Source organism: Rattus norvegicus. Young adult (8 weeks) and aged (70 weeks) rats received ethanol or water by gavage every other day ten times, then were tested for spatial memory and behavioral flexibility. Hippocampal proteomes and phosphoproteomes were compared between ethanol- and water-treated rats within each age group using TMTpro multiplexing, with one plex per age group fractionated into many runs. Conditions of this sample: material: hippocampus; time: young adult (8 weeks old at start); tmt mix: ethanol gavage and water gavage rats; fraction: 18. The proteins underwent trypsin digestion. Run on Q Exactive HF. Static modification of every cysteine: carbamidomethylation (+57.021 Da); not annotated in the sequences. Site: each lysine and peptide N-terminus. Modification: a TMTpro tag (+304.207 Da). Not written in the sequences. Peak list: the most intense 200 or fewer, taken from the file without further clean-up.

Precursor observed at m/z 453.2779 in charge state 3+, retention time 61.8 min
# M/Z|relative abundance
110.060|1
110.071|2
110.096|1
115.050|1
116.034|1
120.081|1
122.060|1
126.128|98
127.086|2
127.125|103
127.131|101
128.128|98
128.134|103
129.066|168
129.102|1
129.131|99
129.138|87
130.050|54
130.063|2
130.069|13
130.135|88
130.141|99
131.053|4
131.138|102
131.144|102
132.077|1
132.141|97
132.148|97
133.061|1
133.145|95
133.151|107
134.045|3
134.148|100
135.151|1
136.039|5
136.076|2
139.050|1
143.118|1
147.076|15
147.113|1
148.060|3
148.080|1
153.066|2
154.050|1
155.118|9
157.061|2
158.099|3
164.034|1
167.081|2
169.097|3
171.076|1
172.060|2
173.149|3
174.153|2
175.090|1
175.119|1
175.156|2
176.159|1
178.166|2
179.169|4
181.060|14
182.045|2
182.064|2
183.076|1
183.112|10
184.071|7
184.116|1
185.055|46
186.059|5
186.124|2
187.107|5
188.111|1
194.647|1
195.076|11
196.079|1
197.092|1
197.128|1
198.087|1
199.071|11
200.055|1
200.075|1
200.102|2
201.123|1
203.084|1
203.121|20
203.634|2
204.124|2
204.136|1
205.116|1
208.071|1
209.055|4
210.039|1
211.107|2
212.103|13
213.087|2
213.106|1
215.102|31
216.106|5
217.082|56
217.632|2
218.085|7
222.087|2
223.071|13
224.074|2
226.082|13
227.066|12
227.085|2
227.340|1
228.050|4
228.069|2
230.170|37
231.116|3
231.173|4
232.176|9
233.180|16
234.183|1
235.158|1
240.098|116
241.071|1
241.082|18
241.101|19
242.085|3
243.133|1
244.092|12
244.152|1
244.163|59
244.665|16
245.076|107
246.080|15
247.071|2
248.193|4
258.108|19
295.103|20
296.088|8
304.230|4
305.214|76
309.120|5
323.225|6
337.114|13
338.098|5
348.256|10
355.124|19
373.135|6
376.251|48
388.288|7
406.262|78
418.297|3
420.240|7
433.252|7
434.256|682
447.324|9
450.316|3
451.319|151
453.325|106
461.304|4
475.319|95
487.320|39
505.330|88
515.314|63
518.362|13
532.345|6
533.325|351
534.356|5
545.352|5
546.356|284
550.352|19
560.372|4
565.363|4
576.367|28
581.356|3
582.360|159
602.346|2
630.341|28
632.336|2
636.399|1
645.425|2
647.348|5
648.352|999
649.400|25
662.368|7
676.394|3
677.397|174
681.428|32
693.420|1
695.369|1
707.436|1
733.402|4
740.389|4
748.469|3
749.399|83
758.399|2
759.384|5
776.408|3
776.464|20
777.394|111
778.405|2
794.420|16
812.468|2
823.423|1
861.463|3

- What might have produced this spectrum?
  AVAMVMK
Probability correct: 99%

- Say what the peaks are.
  126.128 = reporter, 127.125 = reporter, 127.131 = reporter, 128.128 = reporter, 128.134 = reporter, 129.131 = reporter, 129.138 = reporter, 130.135 = reporter, 130.141 = reporter, 131.138 = reporter, 131.144 = reporter, 132.141 = reporter, 132.148 = reporter, 133.145 = reporter, 133.151 = reporter, 134.148 = reporter, 135.151 = reporter, 305.214 = intact tag, 348.256 = a1, 376.251 = b1, 447.324 = a2, 451.319 = y1, 475.319 = b2, 518.362 = a3, 546.356 = b3, 582.360 = y2, 649.400 = a4, 677.397 = b4, 681.428 = y3, 748.469 = a5, 776.464 = b5, 812.468 = y4

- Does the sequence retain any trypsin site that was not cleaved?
  There are none.

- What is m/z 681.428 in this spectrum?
  m/z 681.428 is identified as y3, representing the last 3 residues (VMK), charge 1+.

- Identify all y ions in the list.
  y1, y2, y3 and y4.